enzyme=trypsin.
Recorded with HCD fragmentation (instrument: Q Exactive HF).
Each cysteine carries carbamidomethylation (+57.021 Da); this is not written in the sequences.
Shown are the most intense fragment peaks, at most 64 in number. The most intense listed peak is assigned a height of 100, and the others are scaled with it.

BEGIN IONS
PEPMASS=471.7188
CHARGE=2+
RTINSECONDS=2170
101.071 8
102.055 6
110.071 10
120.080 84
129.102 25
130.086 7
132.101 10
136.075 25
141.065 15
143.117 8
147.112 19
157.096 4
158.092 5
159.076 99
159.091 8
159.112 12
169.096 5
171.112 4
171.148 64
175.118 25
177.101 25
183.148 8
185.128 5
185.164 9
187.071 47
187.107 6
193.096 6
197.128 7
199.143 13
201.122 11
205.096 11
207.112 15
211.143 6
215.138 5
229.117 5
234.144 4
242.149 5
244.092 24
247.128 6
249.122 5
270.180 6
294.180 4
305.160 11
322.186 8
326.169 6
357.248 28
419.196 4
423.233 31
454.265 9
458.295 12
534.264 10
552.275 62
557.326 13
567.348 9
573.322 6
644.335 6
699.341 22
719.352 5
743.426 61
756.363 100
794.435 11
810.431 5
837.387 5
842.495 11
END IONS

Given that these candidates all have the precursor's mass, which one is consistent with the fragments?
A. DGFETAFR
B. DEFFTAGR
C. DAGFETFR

DAGFETFR, option C.

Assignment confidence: very strong
What each peak is: 102.055 imm. E | 120.080 imm. F | 158.092 y1-NH3+ | 159.076 a2+ | 175.118 y1+ | 177.101 GF-CO internal | 187.071 b2+ | 205.096 GF internal | 244.092 b3+ | 249.122 TF internal | 305.160 y2-NH3+ | 322.186 y2+ | 423.233 y3+ | 534.264 y4-H2O+ | 552.275 y4+ | 699.341 y5+ | 756.363 y6+